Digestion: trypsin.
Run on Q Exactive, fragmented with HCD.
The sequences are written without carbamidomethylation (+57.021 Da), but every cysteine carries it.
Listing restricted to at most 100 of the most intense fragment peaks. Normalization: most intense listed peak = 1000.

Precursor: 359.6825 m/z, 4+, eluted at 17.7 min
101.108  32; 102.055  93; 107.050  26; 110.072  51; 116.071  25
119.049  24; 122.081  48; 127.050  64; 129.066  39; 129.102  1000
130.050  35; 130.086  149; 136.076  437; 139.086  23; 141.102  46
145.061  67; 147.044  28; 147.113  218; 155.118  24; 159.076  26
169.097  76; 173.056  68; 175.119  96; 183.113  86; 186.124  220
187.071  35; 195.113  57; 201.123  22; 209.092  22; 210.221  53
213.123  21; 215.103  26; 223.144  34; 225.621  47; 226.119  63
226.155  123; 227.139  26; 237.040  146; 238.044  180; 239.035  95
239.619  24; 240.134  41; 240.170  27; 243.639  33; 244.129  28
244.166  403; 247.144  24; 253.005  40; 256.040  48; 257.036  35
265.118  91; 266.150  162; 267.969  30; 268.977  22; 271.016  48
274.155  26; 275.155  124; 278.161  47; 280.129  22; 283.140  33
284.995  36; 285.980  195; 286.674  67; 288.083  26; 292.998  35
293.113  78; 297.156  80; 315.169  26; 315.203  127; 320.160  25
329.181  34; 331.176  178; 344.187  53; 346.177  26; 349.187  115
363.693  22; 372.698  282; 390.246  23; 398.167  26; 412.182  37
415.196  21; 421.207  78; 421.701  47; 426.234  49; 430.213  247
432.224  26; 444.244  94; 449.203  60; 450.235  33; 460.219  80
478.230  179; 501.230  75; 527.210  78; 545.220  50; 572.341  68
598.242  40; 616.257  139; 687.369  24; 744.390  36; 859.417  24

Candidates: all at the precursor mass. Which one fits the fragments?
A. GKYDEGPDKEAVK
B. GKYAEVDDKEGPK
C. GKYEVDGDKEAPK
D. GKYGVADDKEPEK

GKYEVDGDKEAPK, option C. Counting the matched b and y ions gives 3 for A, 4 for B, 16 for C and 4 for D.

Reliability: almost certain, 99%
Marked peaks: 129.102 y1-H2O; 136.076 immonium Y; 244.166 y2; 372.698 y7++; 430.213 y8++; 186.124 b2; 147.113 y1; 478.230 b4; 331.176 b3-H2O; 130.086 y1-NH3; 315.203 y3; 226.155 y2-H2O; 349.187 b3; 444.244 y4; 102.055 immonium E; 265.118 int YE-CO; 460.219 b4-H2O; 421.207 y8-H2O++; 293.113 int YE; 169.097 b2-NH3; 572.341 y5; 173.056 int DG; 286.674 y5++; 145.061 int DG-CO; 344.187 y6++; 426.234 y4-H2O; 421.701 y8-NH3++; 278.161 y5-NH3++; 744.390 y7; 329.181 int KEA; 450.235 a4; 101.108 immonium K; 244.129 int DK; 288.083 int DGD; 215.103 int VD; 227.139 y2-NH3; 239.619 b4++; 687.369 y6; 859.417 y8; 363.693 y7-H2O++